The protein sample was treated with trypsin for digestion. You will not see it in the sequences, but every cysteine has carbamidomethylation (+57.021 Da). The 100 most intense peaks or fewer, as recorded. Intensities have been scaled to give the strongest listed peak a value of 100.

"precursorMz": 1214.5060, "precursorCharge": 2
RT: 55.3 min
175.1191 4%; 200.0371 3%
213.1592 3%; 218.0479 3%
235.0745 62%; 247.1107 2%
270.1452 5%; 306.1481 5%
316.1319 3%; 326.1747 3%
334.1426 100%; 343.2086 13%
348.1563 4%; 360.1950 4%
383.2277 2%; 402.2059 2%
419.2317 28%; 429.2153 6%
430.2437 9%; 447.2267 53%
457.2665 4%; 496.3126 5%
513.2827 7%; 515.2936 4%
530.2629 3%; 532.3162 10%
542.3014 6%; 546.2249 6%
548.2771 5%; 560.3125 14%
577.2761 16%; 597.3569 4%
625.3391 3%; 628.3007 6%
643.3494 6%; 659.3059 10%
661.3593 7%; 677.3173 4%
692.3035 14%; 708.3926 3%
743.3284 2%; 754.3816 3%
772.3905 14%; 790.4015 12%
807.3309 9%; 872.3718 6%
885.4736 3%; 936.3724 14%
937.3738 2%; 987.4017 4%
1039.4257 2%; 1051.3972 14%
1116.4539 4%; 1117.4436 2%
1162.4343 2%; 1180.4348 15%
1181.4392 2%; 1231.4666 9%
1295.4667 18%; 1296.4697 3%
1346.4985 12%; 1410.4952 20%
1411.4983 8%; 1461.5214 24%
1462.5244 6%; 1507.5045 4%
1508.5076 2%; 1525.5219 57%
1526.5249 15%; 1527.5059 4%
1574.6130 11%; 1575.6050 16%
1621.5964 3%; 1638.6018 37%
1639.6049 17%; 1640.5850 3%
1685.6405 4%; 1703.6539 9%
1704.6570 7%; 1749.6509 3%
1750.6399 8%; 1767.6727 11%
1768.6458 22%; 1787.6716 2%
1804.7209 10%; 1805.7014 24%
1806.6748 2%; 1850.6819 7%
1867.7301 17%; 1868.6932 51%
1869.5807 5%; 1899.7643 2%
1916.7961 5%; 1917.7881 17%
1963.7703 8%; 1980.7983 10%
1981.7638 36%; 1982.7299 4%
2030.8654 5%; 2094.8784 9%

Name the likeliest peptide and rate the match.
SM[Oxidation]VILTEIDDDEDEDDM[Oxidation]SPAR
P(correct): 0.99

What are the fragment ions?
y1	175.1191
VI internal	213.1592
b2	235.0745
M[Oxidation]V internal	247.1107
b3-CH4SO	270.1452
a3	306.1481
b3-H2O	316.1319
b3	334.1426
y3	343.2086
M[Oxidation]VI internal	360.1950
b4-CH4SO	383.2277
a4	419.2317
b4-H2O	429.2153
y4	430.2437
b4	447.2267
ILTE internal	457.2665
b5-CH4SO	496.3126
a5	532.3162
b5-H2O	542.3014
b5	560.3125
y5	577.2761
b6-CH4SO	597.3569
y6-CH4SO	628.3007
b6-H2O	643.3494
b6	661.3593
y6	692.3035
y7-CH4SO	743.3284
b7-H2O	772.3905
b7	790.4015
y7	807.3309
y8-CH4SO	872.3718
b8-H2O	885.4736
y8	936.3724
y8 isotope	937.3738
y9-CH4SO	987.4017
y18-NH3^2+	1039.4257
y9	1051.3972
y10-H2O	1162.4343
y10	1180.4348
y10 isotope	1181.4392
y11-CH4SO	1231.4666
y11	1295.4667
y11 isotope	1296.4697
y12-CH4SO	1346.4985
y12	1410.4952
y12 isotope	1411.4983
y13-CH4SO	1461.5214
y13-CH4SO isotope	1462.5244
y13-H2O	1507.5045
y13-H2O isotope	1508.5076
y13	1525.5219
y13 isotope	1526.5249
y14-CH4SO	1574.6130
y14-CH4SO isotope	1575.6050
y14	1638.6018
y14 isotope	1639.6049
y15-CH4SO	1703.6539
y15-CH4SO isotope	1704.6570
y15-H2O	1749.6509
y16-H2O	1850.6819
y16	1868.6932
y17-CH4SO	1917.7881
y17-H2O	1963.7703
y17	1981.7638
y18-CH4SO	2030.8654
y18	2094.8784